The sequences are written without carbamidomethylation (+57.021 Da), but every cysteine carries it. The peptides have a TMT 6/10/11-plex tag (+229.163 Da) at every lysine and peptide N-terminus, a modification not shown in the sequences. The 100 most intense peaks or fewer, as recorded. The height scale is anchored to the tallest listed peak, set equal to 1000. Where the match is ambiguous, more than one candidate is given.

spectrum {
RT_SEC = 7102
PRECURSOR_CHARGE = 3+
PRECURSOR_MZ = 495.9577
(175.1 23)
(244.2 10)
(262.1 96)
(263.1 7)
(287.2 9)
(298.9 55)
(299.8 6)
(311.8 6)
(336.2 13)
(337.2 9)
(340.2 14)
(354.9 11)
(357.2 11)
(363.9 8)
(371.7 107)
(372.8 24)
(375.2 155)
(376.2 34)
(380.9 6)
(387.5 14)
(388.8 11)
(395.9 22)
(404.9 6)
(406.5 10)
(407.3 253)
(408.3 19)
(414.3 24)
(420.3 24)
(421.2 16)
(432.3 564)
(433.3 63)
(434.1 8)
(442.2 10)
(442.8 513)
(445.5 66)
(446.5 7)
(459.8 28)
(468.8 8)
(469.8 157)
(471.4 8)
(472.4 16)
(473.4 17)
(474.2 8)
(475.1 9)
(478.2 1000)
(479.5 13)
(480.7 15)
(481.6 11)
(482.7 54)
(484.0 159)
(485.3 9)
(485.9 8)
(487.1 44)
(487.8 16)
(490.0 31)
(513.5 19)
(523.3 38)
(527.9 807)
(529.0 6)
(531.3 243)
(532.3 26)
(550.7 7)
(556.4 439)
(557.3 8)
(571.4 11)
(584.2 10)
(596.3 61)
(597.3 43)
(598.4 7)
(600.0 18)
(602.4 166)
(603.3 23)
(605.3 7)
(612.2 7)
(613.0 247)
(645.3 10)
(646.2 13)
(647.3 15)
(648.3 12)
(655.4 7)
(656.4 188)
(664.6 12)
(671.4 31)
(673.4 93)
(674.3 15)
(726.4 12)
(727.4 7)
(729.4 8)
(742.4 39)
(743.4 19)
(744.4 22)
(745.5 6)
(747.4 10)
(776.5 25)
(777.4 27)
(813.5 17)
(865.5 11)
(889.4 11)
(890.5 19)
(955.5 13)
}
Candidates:
  ALDAAAAAAVGLSR (prob. 99%)
Modifications: only the fixed ones
Calculated monoisotopic mass: 1484.8514 Da
Intensity explained: 78%
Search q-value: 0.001
Protein: Putative RNA-binding protein 15B (RBM15B, Q8NDT2)
Position in protein: 287-300
Neutral mass: 1484.851 Da
Cleavage: one end was not made by the enzyme
Stretches of unproven order: A1-A5
Marked peaks:
- 175.1: y1+
- 262.1: y2+
- 371.7: b6++
- 375.2: y3+
- 376.2: y3+ iso1
- 407.3: b7++
- 432.3: y4+
- 433.3: y4+ iso1
- 442.8: b8++
- 478.2: b9++
- 490.0: parent-H2O+++
- 527.9: b10++
- 531.3: y5+
- 532.3: y5+ iso1
- 556.4: b11++
- 602.4: y6+
- 603.3: y6+ iso1
- 613.0: b12++
- 656.4: b13++
- 671.4: b5+
- 673.4: y7+
- 674.3: y7+ iso1
- 742.4: b6+
- 743.4: b6+ iso1
- 744.4: y8+
- 745.5: y8+ iso1

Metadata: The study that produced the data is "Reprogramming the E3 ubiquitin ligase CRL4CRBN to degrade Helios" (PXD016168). In terms of species, the sample is from Homo sapiens. Recorded for this sample: run type: fraction series; strain: Jurkat; material: cells; health: T-cell acute lymphoblastic leukemia cell line; time: 4 hours; tmt channels: vehicle (DMSO) x3, ALV1 1 µM, ALV2 1 µM; fraction: 2. Protease for the digest: trypsin. Instrument used: Orbitrap Fusion Lumos. Fragmentation used: CID. The fragment scans are low resolution (about ±0.5 m/z).